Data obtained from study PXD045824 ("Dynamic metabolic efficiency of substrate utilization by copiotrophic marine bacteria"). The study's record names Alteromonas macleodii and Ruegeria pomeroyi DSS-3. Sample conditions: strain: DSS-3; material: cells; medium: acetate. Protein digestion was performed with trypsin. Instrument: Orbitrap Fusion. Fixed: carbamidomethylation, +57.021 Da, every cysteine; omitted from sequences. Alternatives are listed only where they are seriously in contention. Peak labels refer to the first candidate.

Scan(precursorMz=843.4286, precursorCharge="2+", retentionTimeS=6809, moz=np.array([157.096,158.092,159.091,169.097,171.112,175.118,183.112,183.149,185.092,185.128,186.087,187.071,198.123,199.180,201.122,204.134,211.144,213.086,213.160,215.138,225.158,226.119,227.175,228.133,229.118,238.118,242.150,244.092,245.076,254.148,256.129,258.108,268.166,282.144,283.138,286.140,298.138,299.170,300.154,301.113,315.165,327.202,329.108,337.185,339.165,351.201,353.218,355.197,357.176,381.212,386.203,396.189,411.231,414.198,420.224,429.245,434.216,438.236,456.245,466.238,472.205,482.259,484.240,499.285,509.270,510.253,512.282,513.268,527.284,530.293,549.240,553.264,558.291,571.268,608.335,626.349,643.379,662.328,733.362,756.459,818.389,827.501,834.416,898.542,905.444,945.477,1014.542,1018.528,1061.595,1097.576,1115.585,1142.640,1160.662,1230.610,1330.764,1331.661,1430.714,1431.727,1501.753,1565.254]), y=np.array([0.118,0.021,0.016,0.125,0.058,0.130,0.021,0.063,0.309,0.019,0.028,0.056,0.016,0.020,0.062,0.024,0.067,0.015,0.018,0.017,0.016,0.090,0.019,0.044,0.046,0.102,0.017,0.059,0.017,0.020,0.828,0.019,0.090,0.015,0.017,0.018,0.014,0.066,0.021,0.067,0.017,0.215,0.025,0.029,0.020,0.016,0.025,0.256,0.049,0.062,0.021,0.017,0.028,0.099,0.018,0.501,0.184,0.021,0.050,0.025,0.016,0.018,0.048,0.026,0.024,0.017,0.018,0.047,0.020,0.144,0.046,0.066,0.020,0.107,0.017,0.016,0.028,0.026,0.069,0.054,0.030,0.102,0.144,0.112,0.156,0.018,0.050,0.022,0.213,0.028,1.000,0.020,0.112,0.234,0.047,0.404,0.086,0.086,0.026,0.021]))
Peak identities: {"175.12": "y1 +R", "434.22": "y3 +QM", "549.24": "y4 +D", "662.33": "y5 +I", "733.36": "y6 +A", "834.42": "y7 +T", "905.44": "y8 +A", "1018.53": "y9 +I", "1115.59": "y10 +P", "558.29": "y10++", "1230.61": "y11 +D", "1331.66": "y12 +T", "1430.71": "y13 +V", "1501.75": "y14 +A", "185.09": "b2 +SP", "256.13": "b3 +A", "355.20": "b4 +V", "456.25": "b5 +T", "571.27": "b6 +D", "158.09": "y1-NH3", "1097.58": "y10-H2O", "238.12": "b3-H2O", "337.19": "b4-H2O", "438.24": "b5-H2O", "553.26": "b6-H2O", "157.10": "a2", "228.13": "a3", "327.20": "a4", "169.10": "int. PA", "171.11": "int. AV", "183.11": "int. VT-H2O", "183.15": "int. PI-CO", "185.13": "int. IA", "201.12": "int. VT", "211.14": "int. PI", "213.09": "int. DP", "244.09": "int. DQ", "268.17": "int. PAV", "300.15": "int. AID", "484.24": "int. PAVTD", "1431.73": "y13 isotope"}
Sequence: SPAVTDPIATAIDQMR
Match confidence: 0.99
Other candidates: none found
Mods: none
Formula: C71H120N20O25S
Theoretical neutral mass: 1684.8454 Da
Mass error: -1.6 ppm
Share of listed intensity explained: 67%
Cleavages seen: 13 of 15
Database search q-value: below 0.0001
Source protein: type I site-specific deoxyribonuclease (hsdR, Q5LPW4)
Protein positions: 178-193
Looks chimeric with: LDQGLVYAALLTPQGK [z=2] - y2 204.13, b2 229.12, b3 357.18, b4 414.20, y4 429.25, b5 527.28, y5 530.29, b6 626.35, y6 643.38, y7 756.46, y8 827.50, y10 1061.60, y11 1160.66, y13 1330.76